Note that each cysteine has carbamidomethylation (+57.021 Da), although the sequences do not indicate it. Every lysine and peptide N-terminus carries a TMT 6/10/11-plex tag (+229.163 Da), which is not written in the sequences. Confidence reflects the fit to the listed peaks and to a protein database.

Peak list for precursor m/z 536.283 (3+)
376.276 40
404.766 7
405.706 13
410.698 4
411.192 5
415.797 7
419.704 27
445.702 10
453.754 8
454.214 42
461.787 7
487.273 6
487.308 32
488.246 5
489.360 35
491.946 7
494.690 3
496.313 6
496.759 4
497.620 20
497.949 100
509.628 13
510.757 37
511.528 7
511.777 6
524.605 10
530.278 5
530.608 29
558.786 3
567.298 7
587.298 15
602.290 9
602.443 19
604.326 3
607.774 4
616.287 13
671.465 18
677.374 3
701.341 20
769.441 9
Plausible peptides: {"NNENHS(ph)LIK": 0.99}
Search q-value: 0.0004 | From protein: Uncharacterized protein (PF3D7_0730500, Q8IBF4) | Taxon: Plasmodium falciparum | Measured neutral mass: 1605.827 Da
Labelled peaks: y1 (376.276), y5-H3PO4^2 (404.766), b5-H2O^2 (410.698), b5-NH3^2 (411.192), b5^2 (419.704), y5^2 (453.754), b6-H3PO4^2 (454.214), y6-H3PO4^2 (461.787), y2 (489.360), b6-NH3^2 (494.690), b7-H3PO4^2 (510.757), p-H2O^3 (530.278), p-NH3^3 (530.608), b8-H3PO4^2 (567.298), b3 (587.298), y3 (602.443), b8-NH3^2 (607.774), b8^2 (616.287), y4-H3PO4 (671.465), b4 (701.341), y4 (769.441)

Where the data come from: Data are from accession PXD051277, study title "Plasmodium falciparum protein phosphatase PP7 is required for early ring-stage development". Taxon: Plasmodium falciparum 3D7. Sample conditions: strain: 3D7 DiCre PP7-HA:loxP; material: schizonts (saponin-lysed parasite pellet); medium: RPMI 1640 with Albumax II in human erythrocytes; extract: SMOAC phosphopeptide enrichment, basic reversed-phase fractionation; tmt channels: vehicle (DMSO) vs rapamycin-induced PP7 disruption, 5 each; fraction: fraction 4. The enzyme used for digestion was trypsin. Fragment spectra were generated by CID and measured on Orbitrap Eclipse.